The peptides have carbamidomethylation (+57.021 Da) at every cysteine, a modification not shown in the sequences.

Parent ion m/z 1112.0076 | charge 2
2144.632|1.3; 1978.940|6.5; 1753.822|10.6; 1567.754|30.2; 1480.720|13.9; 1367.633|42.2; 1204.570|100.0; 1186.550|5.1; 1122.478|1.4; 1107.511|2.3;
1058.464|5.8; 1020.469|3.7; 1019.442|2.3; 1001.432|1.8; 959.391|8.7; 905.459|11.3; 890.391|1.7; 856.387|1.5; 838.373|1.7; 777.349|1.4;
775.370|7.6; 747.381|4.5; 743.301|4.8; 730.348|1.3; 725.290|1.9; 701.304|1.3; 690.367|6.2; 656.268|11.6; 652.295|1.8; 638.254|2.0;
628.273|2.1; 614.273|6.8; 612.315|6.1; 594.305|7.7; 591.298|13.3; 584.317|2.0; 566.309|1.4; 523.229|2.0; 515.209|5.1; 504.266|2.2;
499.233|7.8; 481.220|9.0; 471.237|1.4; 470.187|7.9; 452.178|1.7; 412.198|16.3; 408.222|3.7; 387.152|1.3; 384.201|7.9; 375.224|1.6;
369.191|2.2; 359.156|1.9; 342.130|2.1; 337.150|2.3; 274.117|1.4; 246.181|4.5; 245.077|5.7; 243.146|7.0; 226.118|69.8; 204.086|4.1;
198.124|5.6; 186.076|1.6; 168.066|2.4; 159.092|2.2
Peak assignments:
- y2, 246.181
- y3, 375.224
- y4, 504.266
- y5, 591.298
- y6, 690.367
- y8, 905.459
- y10, 1107.511
- y11, 1204.570
- y12, 1367.633
- y13, 1480.720
- y14, 1567.754
- y15, 1753.822
- y17, 1978.940
- b2, 245.077
- b3, 342.130
- b4, 470.187
- b5, 656.268
- b6, 743.301
- b7, 856.387
- b8, 1019.442
- y11-H2O, 1186.550
- y14-H2O++, 775.370
- b4-H2O, 452.178
- b5-H2O, 638.254
- b6-H2O, 725.290
- b7-H2O, 838.373
- b8-H2O, 1001.432
- a5, 628.273
- internal PQ-CO, 198.124
- internal PQ, 226.118
- internal WS, 274.117
- internal PSDS, 387.152
- internal PQW, 412.198
- internal PQWS, 499.233
- internal PSDSQ, 515.209
- internal PQWSL, 612.315
- W immonium, 159.092
Top candidate: DEPQWSLYPSDSQVSEEVK (confidence 0.99)
Modified residues: none | Calculated mass: 2222.0015 Da | Bonds covered: 14 of 18 | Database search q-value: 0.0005 | Neutral mass: 2222.001 Da | Termini: one end was not made by the enzyme | Order taken from the database: D1-E2, S10-D11, S12-Q13, V18-K19

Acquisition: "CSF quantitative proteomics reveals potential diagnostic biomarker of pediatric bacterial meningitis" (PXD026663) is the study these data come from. Organism(s): Homo sapiens. Experimental condition: material: cerebrospinal fluid. Proteolytic enzyme: trypsin. The instrument was Q Exactive. Fragment m/z values are singly charged equivalents where a charge could be assigned, and as recorded otherwise.